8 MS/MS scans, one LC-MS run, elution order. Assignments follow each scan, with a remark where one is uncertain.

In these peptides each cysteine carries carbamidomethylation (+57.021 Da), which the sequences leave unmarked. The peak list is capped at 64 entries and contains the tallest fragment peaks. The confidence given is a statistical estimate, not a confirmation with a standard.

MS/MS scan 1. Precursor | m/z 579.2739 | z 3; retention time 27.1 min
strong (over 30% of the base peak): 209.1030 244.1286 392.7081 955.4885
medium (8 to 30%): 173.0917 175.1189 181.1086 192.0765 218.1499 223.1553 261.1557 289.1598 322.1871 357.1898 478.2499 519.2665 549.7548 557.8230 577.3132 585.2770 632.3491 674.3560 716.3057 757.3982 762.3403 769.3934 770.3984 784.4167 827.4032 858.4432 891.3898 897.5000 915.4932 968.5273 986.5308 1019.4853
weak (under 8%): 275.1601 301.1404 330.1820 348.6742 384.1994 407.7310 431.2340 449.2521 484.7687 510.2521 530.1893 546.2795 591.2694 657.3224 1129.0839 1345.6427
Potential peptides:
#1 AHISFCPTM[+15.9949]DQQRK picked at isotope +1 0.65
Explained peaks: [(209.1030, "b2"), (955.4885, "y8-64"), (674.3560, "y5"), (181.1086, "a2"), (322.1871, "b3"), (716.3057, "b6"), (478.2499, "y8-64^2"), (1019.4853, "y8"), (757.3982, "y6-64"), (858.4432, "y7-64"), (510.2521, "y8^2"), (657.3224, "y5-17")]

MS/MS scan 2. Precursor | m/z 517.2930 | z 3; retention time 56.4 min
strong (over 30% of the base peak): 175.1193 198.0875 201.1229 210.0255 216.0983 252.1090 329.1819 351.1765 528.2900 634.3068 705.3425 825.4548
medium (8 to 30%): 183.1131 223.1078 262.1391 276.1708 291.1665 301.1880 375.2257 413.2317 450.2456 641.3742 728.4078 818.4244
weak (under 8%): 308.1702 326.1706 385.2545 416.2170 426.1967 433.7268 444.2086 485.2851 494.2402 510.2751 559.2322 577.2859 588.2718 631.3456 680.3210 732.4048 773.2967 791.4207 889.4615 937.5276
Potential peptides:
#1 [+43.0058]-AHVVFKPSLPQQR 0.85
PTMs: carbamylation on the N-terminus
Monoisotopic mass: 1548.8525 Da
Intensity explained: 36%
Explained peaks: [(528.2900, "y4"), (825.4548, "y7"), (252.1090, "b2"), (351.1765, "b3"), (175.1193, "y1"), (728.4078, "y6"), (450.2456, "b4"), (641.3742, "y5"), (413.2317, "y7^2"), (510.2751, "y4-18")]

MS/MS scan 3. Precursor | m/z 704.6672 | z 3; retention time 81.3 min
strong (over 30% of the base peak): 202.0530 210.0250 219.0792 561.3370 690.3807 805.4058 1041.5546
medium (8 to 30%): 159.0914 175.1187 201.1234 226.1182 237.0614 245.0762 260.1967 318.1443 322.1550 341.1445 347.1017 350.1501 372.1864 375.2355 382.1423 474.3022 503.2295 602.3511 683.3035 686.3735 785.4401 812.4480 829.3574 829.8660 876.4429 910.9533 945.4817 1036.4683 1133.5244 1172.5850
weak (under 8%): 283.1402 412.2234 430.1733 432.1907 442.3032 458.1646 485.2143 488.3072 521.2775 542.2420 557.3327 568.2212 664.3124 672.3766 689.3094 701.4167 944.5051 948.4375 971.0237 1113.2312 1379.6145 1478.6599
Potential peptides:
#1 AM[+15.9949]YWAGDKMPDQVNEVLK picked at isotope +1 0.99
PTMs: oxidation on M2
Monoisotopic mass: 2109.9863 Da
Intensity explained: 29%
Explained peaks: [(1041.5546, "y9"), (219.0792, "b2"), (602.3511, "y5"), (260.1967, "y2"), (382.1423, "b3"), (159.0914, "imm. W"), (812.4480, "y7-17"), (318.1443, "b3-64"), (1172.5850, "y10"), (341.1445, "int(PDQ)"), (372.1864, "int(AGDK)"), (488.3072, "y4"), (701.4167, "y6"), (521.2775, "y9^2"), (944.5051, "y8"), (568.2212, "b4"), (432.1907, "int(GDKM)"), (430.1733, "int(WAGD)")]

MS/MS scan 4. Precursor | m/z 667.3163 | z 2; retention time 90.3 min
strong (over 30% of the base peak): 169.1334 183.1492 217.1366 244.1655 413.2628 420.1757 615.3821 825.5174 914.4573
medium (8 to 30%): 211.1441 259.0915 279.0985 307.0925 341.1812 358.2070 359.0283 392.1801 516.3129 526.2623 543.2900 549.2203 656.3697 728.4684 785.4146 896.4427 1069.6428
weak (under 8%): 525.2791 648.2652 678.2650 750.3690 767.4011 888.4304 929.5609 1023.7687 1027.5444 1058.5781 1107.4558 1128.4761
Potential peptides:
#1 [+27.9949]-DYIEELQGNPK 0.90
PTMs: formylation on the N-terminus
Monoisotopic mass: 1332.6198 Da
Intensity explained: 44%
Explained peaks: [(244.1655, "y2"), (914.4573, "y8"), (420.1757, "b3"), (785.4146, "y7"), (307.0925, "b2"), (656.3697, "y6"), (543.2900, "y5"), (526.2623, "y5-17"), (259.0915, "int(EE)"), (549.2203, "b4"), (392.1801, "a3"), (358.2070, "y3"), (341.1812, "y3-17"), (279.0985, "a2"), (896.4427, "y8-18"), (767.4011, "y7-18"), (1027.5444, "y9"), (678.2650, "b5")]

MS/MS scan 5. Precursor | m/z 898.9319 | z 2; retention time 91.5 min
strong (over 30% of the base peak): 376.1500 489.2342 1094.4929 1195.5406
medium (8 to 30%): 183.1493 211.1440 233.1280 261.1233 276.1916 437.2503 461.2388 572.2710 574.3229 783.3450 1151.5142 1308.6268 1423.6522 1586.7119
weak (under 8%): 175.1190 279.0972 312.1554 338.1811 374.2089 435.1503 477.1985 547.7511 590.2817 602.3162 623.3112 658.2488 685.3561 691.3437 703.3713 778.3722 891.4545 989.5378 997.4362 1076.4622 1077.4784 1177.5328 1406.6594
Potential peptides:
#1 LPYDITPVDCADVYR 0.99
PTMs: only the fixed ones
Monoisotopic mass: 1795.8451 Da
Intensity explained: 86%
Explained peaks: [(1094.4929, "y9"), (376.1500, "int(PYD)"), (1195.5406, "y10"), (489.2342, "b4"), (783.3450, "y6"), (437.2503, "y3"), (1423.6522, "y12"), (574.3229, "a5"), (211.1440, "b2"), (1308.6268, "y11"), (233.1280, "int(PY-28)"), (461.2388, "a4"), (183.1493, "a2"), (1586.7119, "y13"), (261.1233, "int(PY)"), (175.1190, "y1"), (590.2817, "int(PYDIT)"), (658.2488, "int(PVDCAD)"), (997.4362, "y8"), (703.3713, "b6"), (602.3162, "b5"), (374.2089, "b3"), (312.1554, "int(PVD)"), (279.0972, "int(YD)"), (685.3561, "b6-18"), (338.1811, "y2"), (623.3112, "y5"), (547.7511, "y9^2"), (1177.5328, "y10-18"), (1077.4784, "y9-17")]

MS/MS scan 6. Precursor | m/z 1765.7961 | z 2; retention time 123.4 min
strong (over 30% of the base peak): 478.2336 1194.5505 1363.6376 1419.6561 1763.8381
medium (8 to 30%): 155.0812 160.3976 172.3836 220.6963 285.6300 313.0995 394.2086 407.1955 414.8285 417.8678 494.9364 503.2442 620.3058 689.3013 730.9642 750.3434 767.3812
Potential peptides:
#1 TTGCSLSEVVNMDAEGNPVFGPAPGSDAFAAAMEK picked at isotope +3 0.55
Explained peaks: [(1194.5505, "y12"), (1419.6561, "y15"), (478.2336, "y4"), (620.3058, "y6"), (407.1955, "y3"), (689.3013, "b7-18"), (750.3434, "y7-17"), (767.3812, "y7"), (155.0812, "int(GP)")]

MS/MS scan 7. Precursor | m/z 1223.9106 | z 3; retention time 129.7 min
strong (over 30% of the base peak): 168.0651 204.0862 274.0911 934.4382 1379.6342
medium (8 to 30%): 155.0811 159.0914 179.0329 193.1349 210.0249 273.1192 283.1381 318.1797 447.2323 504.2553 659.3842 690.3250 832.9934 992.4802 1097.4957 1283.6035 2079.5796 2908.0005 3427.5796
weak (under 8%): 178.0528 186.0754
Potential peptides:
#1 GFIVFNNDDWHLDVTLNTGMPGGAYCDVISGQR picked at isotope +1 0.50
Explained peaks: [(1379.6342, "y13"), (934.4382, "y8"), (690.3250, "y13^2"), (659.3842, "y6"), (318.1797, "b3"), (1097.4957, "y9"), (992.4802, "b17-17^2"), (447.2323, "y4"), (155.0811, "int(PG)"), (159.0914, "imm. W"), (273.1192, "int(NTG)"), (283.1381, "int(PGGA)")]

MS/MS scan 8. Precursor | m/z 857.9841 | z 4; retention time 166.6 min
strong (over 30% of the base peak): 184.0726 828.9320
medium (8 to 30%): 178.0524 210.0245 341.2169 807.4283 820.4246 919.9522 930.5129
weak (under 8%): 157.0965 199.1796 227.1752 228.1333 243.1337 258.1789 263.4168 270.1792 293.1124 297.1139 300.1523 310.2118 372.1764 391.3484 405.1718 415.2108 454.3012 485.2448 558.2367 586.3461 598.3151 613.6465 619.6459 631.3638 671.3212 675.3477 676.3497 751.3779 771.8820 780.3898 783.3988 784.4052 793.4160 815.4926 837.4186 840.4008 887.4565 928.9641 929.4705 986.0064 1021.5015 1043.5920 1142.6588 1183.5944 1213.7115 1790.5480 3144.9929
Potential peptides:
#1 LNQELNAINKEYELTTIIIAVIDAIEELIK picked at isotope +2 0.90
PTMs: none
Monoisotopic mass: 3425.8909 Da
Intensity explained: 17%
Explained peaks: [(930.5129, "y8"), (1043.5920, "y9"), (1142.6588, "y10"), (784.4052, "b7 iso1"), (780.3898, "b13^2"), (929.4705, "b16-17^2"), (928.9641, "b16-18^2"), (815.4926, "y7"), (771.8820, "b13-17^2"), (986.0064, "b17-17^2"), (631.3638, "y5"), (783.3988, "b7"), (1213.7115, "y11"), (887.4565, "b15^2"), (228.1333, "b2"), (598.3151, "b5"), (485.2448, "b4")]

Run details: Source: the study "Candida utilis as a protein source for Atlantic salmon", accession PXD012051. In terms of species, the sample is from Salmo salar. Atlantic salmon were fed a fishmeal control diet or diets with soybean meal and/or Candida utilis yeast to study distal intestine responses and plasma proteome changes. Plasma from four fish per diet (fishmeal, soybean meal, soybean meal plus 200 g/kg C. utilis, fishmeal plus 200 g/kg C. utilis) was sampled after 30 days of feeding and analysed by label-free proteomics. The sample: material: blood plasma. The protease used was trypsin. MS used: Q Exactive.